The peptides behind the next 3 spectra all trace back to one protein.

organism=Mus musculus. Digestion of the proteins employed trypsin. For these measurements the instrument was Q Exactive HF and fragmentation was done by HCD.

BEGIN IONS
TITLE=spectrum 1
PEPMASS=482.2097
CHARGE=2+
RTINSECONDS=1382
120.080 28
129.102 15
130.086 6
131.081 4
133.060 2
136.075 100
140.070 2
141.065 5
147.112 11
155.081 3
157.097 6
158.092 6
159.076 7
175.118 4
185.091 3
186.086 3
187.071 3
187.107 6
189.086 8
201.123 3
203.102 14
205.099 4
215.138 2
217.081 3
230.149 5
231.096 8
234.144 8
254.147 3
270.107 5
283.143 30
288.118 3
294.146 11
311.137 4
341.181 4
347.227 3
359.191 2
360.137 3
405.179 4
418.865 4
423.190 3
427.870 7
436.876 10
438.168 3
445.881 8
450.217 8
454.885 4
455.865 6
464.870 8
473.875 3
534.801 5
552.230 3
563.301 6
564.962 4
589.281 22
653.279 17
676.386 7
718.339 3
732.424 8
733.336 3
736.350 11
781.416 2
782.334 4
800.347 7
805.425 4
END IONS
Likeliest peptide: YFTEEM[+15.9949]K
Estimated probability: 0.99
Could also be: none close
Peaks accounted for: 120.080 = imm. F, 129.102 = y1-H2O, 130.086 = y1-NH3, 136.075 = imm. Y, 147.112 = y1, 203.102 = internal TE-CO, 230.149 = y2-CH4SO, 231.096 = internal TE, 283.143 = a2, 294.146 = y2, 311.137 = b2, 359.191 = y3-CH4SO, 360.137 = internal TEE, 405.179 = y3-H2O, 423.190 = y3, 552.230 = y4, 589.281 = y5-CH4SO, 653.279 = y5, 736.350 = y6-CH4SO, 782.334 = y6-H2O, 800.347 = y6
Apparently also in the isolation window: ASELISESK, charge 2, m/z 482.25; its peaks: 159.076 = b2, 234.144 = y2, 288.118 = b3, 450.217 = y4, 563.301 = y5, 676.386 = y6, 805.425 = y7

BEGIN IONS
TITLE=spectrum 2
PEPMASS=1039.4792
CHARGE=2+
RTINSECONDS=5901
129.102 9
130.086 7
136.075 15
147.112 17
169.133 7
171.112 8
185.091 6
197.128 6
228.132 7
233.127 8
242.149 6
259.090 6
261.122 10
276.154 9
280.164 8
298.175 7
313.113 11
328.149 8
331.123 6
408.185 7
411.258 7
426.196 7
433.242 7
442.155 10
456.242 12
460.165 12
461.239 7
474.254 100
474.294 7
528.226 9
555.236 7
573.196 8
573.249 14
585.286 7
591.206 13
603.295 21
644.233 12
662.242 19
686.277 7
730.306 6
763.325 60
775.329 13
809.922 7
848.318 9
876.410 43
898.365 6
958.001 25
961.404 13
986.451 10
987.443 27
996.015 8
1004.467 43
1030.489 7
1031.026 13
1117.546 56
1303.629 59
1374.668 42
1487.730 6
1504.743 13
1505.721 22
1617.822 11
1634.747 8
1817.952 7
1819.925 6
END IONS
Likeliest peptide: IGGSEEMAWLQIC[+57.0215]EPTEK
Estimated probability: 0.99
Could also be: none close
Peaks accounted for: 129.102 = y1-H2O, 130.086 = y1-NH3, 147.112 = y1, 171.112 = b2, 228.132 = b3, 242.149 = internal LQ, 259.090 = internal EE, 276.154 = y2, 328.149 = internal EPT, 331.123 = internal GGSE, 426.196 = b5-H2O, 456.242 = y4-H2O, 474.254 = y4, 555.236 = b6-H2O, 573.249 = b6, 585.286 = y5-H2O, 603.295 = y5, 686.277 = b7-H2O, 763.325 = y6, 775.329 = b8, 876.410 = y7, 961.404 = b9, 986.451 = y8-H2O, 987.443 = y8-NH3, 1004.467 = y8, 1117.546 = y9, 1303.629 = y10, 1374.668 = y11, 1634.747 = y13

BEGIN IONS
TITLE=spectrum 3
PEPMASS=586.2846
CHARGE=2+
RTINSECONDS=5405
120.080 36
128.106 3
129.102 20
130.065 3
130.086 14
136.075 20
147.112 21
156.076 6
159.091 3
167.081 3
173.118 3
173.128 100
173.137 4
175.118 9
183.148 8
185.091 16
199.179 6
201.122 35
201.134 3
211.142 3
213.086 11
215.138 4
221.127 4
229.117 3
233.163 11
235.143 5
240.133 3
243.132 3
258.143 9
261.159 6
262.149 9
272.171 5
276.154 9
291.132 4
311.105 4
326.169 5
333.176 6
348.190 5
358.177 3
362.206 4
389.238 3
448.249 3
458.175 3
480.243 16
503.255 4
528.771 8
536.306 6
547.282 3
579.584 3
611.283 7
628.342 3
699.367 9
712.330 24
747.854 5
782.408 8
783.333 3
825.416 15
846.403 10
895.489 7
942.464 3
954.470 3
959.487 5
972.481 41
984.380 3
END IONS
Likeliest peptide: DPLM[+15.9949]YFIEK
Estimated probability: 0.99
Could also be: none close
Peaks accounted for: 120.080 = imm. F, 129.102 = y1-H2O, 130.086 = y1-NH3, 136.075 = imm. Y, 147.112 = y1, 185.091 = a2, 213.086 = b2, 258.143 = y2-H2O, 276.154 = y2, 326.169 = b3, 358.177 = internal PLM[+15.9949], 389.238 = y3, 448.249 = y7-CH4SO^2+, 458.175 = internal M[+15.9949]YF, 480.243 = y7^2+, 528.771 = y8^2+, 536.306 = y4, 699.367 = y5, 782.408 = y6-CH4SO, 783.333 = b6, 846.403 = y6, 895.489 = y7-CH4SO, 942.464 = y7-NH3, 959.487 = y7

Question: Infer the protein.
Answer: Myomesin 2 (Myom2, Q14BI5).

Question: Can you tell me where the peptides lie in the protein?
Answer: DPLMYFIEK (540-548), YFTEEMK (1255-1261), IGGSEEMAWLQICEPTEK (1279-1296).

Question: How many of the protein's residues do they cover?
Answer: Covered residues: 34/1463 (2%).